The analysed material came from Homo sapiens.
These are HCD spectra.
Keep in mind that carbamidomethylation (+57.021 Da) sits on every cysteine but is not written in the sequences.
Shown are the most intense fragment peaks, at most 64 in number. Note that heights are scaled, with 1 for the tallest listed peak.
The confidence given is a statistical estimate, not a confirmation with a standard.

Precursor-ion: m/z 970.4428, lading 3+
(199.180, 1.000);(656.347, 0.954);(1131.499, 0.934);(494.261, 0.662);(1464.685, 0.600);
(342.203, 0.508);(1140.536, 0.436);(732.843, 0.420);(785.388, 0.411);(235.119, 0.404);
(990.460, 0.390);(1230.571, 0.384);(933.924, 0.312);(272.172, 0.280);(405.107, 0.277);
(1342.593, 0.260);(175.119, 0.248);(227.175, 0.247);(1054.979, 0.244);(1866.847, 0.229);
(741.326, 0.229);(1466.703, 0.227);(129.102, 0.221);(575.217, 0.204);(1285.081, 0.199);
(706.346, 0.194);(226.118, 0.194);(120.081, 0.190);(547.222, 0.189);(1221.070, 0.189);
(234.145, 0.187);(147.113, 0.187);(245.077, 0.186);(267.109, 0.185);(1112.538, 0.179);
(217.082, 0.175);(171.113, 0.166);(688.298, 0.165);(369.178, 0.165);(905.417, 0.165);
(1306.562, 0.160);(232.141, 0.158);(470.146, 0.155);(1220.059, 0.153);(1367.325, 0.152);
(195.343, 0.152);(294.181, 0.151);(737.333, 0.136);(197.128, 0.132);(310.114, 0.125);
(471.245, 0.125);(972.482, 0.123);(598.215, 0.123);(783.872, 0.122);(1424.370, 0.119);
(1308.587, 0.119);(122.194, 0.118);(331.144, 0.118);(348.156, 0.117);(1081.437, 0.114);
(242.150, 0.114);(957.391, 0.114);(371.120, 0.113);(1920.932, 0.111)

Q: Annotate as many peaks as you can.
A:
y1 +R 175.119
y2 +G 232.141
y6 656.347
y7 +E 785.388
y9 +CW 1131.499
y10 +V 1230.571
y12 +PH 1464.685
y12^2 732.843
y15^2 +EDT 905.417
y16 +G 1866.847
y16^2 933.924
y17^2 +L 990.460
y18^2 +E 1054.979
y21^2 +CGL 1220.059
b2 +LL 227.175
b3 +D 342.203
b4 +E 471.245
b6 +CG 688.298
a2 199.180
int. GL 171.113
int. DT 217.082
int. PQ 226.118
int. PH 235.119
int. DE 245.077
int. CGL 331.144
int. DEC 405.107

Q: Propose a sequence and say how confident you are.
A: LLDECGLELGEDTPHVCWEPQAQGR
How sure: 0.99

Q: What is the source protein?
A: Gasdermin-D (GSDMD, P57764), residues 441 to 465.